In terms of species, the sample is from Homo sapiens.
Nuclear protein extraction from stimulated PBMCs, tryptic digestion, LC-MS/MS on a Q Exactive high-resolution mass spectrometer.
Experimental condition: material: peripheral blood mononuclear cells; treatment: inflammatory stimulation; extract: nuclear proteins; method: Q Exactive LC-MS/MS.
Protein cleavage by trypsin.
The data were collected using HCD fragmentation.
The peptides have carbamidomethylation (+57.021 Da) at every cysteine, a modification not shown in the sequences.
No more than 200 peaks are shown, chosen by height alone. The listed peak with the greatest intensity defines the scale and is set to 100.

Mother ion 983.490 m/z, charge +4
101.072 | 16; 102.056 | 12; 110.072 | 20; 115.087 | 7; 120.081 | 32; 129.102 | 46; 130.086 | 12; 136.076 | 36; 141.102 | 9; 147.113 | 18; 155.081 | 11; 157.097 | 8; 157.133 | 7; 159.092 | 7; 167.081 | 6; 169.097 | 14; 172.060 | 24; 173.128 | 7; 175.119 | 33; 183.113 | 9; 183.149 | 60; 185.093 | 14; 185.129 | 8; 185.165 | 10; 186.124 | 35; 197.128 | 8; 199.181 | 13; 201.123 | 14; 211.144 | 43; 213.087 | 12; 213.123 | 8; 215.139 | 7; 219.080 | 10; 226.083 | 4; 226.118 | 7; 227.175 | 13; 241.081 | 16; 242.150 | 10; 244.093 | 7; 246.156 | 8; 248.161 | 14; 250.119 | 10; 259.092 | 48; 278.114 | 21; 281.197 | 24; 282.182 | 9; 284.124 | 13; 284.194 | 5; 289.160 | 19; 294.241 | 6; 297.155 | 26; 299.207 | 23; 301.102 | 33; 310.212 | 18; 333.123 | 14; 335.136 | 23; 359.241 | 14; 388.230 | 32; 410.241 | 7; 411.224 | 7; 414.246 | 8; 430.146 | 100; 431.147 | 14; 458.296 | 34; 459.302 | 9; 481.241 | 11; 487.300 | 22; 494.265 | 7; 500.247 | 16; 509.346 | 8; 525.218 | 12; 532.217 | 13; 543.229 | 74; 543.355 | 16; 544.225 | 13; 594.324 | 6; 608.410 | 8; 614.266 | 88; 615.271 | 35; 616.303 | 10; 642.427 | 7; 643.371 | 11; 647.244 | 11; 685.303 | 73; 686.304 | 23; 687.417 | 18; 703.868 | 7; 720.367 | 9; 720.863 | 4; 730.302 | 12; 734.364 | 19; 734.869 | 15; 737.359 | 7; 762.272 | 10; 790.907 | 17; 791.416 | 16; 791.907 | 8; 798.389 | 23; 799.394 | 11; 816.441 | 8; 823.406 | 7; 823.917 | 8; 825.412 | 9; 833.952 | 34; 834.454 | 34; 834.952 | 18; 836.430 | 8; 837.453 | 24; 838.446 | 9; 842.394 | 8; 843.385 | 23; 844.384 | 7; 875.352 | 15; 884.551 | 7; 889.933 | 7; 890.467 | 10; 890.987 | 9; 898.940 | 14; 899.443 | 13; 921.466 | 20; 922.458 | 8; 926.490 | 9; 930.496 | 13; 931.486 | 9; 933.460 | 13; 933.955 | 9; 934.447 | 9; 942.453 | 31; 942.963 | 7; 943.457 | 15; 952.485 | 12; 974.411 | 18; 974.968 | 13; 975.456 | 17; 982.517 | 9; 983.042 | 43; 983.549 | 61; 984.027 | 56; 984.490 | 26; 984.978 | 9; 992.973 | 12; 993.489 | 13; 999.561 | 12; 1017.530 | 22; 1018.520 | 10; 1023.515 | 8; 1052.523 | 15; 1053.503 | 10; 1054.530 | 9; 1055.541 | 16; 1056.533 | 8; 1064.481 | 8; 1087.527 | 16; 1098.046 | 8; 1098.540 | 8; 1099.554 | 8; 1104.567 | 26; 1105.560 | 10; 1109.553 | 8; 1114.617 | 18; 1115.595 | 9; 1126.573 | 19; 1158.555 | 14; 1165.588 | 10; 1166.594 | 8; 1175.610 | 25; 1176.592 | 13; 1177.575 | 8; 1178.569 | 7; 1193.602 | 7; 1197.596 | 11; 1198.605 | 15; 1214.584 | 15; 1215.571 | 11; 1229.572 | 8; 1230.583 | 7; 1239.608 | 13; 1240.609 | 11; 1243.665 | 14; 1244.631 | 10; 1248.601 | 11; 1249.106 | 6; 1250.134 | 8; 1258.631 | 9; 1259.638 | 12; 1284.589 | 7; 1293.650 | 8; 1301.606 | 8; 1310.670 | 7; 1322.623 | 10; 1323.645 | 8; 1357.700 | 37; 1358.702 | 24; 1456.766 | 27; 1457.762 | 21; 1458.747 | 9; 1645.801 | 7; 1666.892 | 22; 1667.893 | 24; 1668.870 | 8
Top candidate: VETSEHFRIDGPVISESTPIAETIM[+15.9949]ASSNESLVVNR (fairly confident, 90%)
Molecular formula: C167H272N46O61S | Intensity explained: 20% | Bond coverage: 20 of 35 | Protein: Lamina-associated polypeptide 2, isoforms beta/gamma (TMPO, P42167) | Protein positions: 262-297 | Protein's organism: Homo sapiens | Precursor neutral mass: 3929.931 Da | Residues whose order the peaks leave open: V1-I9, G11-V13, S15-E16, P19-I20, A21-T23, S31-L32
Identified fragments:
102.056  immonium E
110.072  immonium H
120.081  immonium F
175.119  y_1+
201.123  a_2+
282.182  int. PIA
289.160  y_2+
310.212  int. PVI
388.230  y_3+
411.224  int. PIAE
487.300  y_4+
687.417  y_6+
734.364  b_13++
734.869  b_13++ 13C
790.907  b_14++
791.416  b_14++ 13C
816.441  y_7+
825.412  b_15-H2O++
889.933  b_16-H2O++
898.940  b_16++
899.443  b_16++ 13C
930.496  y_8+
933.460  b_17-H2O++
933.955  b_17-H2O++ 13C
942.453  b_17++
942.963  b_17++ 13C
943.457  b_17++ 13C2
992.973  b_18++
1017.530  y_9+
1087.527  y_10-NH3+
1098.046  b_20++
1098.540  b_20++ 13C
1099.554  b_9+
1104.567  y_10+
1158.555  y_11-NH3+
1175.610  y_11+
1214.584  b_10+
1239.608  b_23-H2O++
1248.601  b_23++
1249.106  b_23++ 13C
1258.631  y_12-CH4SO+
1259.638  y_12-CH4SO+ 13C
1322.623  y_12+